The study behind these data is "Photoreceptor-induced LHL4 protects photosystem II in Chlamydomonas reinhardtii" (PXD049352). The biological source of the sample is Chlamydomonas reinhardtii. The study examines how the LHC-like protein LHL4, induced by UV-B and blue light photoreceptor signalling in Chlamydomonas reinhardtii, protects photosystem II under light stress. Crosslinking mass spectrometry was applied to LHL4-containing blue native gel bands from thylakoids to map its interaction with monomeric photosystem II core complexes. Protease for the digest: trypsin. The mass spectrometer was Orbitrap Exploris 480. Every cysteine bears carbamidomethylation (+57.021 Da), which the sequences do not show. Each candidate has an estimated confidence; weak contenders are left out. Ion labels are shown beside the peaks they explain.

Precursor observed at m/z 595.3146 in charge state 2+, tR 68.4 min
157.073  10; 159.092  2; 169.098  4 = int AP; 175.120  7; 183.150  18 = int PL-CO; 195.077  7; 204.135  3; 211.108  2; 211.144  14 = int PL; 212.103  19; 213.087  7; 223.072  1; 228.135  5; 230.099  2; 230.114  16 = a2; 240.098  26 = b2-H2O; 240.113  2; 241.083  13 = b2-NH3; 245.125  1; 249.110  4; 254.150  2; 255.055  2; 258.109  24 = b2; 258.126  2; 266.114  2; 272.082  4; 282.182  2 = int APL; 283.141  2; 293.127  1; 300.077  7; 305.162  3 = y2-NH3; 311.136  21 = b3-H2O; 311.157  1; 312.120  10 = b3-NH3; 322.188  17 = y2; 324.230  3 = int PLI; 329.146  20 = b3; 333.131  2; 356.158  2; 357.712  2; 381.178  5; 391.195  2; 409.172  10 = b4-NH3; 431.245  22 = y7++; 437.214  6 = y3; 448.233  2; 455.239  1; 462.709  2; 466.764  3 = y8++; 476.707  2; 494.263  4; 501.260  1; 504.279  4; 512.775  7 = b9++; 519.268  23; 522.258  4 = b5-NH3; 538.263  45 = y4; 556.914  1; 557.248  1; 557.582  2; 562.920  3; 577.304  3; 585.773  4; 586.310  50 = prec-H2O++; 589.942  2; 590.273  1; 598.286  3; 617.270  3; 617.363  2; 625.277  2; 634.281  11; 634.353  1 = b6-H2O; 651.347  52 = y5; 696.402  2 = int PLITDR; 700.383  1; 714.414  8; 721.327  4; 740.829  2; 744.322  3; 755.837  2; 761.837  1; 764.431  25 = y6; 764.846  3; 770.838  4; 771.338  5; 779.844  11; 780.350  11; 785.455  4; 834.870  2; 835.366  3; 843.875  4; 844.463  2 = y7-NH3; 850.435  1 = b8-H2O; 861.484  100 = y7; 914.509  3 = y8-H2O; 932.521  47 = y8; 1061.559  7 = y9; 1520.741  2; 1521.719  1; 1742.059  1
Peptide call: QEAPLITDRF [0.99]
Mods: none
Molecular formula: C53H84N14O17
Monoisotopic mass: 1188.6139 Da
Source protein: Cytochrome b559 subunit alpha (psbE, P48268)
Residues: 61-70
Termini: one end was not made by the enzyme